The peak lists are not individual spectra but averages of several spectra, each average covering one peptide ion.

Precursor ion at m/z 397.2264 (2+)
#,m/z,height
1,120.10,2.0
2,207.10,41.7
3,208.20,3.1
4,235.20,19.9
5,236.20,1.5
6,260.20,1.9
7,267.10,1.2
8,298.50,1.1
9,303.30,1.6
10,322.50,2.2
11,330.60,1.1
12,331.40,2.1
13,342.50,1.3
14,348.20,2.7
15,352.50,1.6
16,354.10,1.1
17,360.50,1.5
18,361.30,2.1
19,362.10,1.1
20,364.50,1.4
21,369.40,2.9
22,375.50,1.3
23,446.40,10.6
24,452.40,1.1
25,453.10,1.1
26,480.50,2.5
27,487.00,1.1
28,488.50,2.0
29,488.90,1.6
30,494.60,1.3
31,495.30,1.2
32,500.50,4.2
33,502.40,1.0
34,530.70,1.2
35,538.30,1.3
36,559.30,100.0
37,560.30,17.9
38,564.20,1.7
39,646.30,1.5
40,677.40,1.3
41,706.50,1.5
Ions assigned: 331.40 = y3, 446.40 = y4, 559.30 = y5, 235.20 = b2, 348.20 = b3, 207.10 = a2, 560.30 = y5 M+1
Candidate sequences: {"SFLDALK": "90%", "SFLDLAK": "5%"}
More than one peptide fits the precursor and some of the fragments.
Modified residues: none; Chemical formula: C37H60N8O11; Share of listed intensity explained: 78%; Bonds covered: 3 of 6; From protein: Monopolin complex subunit mde4 (mde4, O43068); Protein positions: 48-54; Species: Schizosaccharomyces pombe

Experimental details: The analysed material came from Schizosaccharomyces pombe. The data were collected using CID fragmentation. Fragment tolerance: 0.5 m/z.